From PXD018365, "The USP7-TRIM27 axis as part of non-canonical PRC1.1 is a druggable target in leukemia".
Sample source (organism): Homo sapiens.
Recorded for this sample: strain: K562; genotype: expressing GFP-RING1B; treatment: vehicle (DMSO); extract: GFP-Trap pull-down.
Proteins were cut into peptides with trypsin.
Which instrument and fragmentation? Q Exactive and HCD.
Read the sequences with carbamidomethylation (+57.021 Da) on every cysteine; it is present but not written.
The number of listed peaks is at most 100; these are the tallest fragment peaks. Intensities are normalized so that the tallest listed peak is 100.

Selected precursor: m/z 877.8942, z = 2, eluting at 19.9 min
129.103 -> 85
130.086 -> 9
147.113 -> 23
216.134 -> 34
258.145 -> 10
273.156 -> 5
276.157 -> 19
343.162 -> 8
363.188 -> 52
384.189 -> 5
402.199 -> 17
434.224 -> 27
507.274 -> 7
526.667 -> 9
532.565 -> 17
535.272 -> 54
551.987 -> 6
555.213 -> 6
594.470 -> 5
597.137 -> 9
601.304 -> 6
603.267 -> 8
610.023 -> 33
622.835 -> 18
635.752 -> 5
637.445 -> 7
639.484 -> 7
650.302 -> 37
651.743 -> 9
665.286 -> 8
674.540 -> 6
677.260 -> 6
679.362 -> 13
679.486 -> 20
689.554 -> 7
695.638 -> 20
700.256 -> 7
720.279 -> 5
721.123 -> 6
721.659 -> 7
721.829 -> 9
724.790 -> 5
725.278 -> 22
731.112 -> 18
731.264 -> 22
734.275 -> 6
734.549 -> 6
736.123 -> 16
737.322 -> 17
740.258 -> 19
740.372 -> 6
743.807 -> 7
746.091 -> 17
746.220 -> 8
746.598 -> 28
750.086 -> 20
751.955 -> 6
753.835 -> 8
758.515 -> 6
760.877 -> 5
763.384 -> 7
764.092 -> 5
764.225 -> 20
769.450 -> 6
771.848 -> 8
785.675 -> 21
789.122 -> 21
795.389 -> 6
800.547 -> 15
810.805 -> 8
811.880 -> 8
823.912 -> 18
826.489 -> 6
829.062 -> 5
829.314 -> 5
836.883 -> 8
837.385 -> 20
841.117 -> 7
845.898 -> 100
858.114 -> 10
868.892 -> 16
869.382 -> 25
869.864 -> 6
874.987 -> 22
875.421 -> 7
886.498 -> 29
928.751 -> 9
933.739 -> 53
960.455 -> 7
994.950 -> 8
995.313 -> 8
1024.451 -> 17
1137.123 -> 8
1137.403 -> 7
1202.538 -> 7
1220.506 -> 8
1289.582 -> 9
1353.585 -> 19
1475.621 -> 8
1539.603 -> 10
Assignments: 147.11 (y1+ +K), 276.16 (y2+ +E), 363.19 (y3+ +S), 434.22 (y4+ +A), 535.27 (y5+ +T), 650.30 (y6+ +D), 763.38 (y7+ +L), 1024.45 (y9+ +M(+15.99)N), 1353.59 (y12+ +SNQ), 216.13 (b2+ +SK), 273.16 (b3+ +G), 402.20 (b4+ +E), 603.27 (b6+ +SN), 1220.51 (b11+), 129.10 (y1-H2O+), 130.09 (y1-NH3+), 258.15 (y2-H2O+), 384.19 (b4-H2O+), 845.90 (p-CH4SO++), 868.89 (p-H2O++), 869.38 (p-NH3++), 343.16 (int(NLD))
Proposed peptide: SKGESNQM(+15.99)NLDTASEK
Confidence in the match: firm, 99%
PTMs: oxidation on M8
Calculated monoisotopic mass: 1753.7789 Da
Matched intensity: 40%
Bond coverage: 12 of 15
Protein: E3 ubiquitin-protein ligase RING2 (RNF2, Q99496)
Protein positions: 274-289
Species: Homo sapiens
Residues the ladder does not order: S1-K2, S5-N6, M8-N9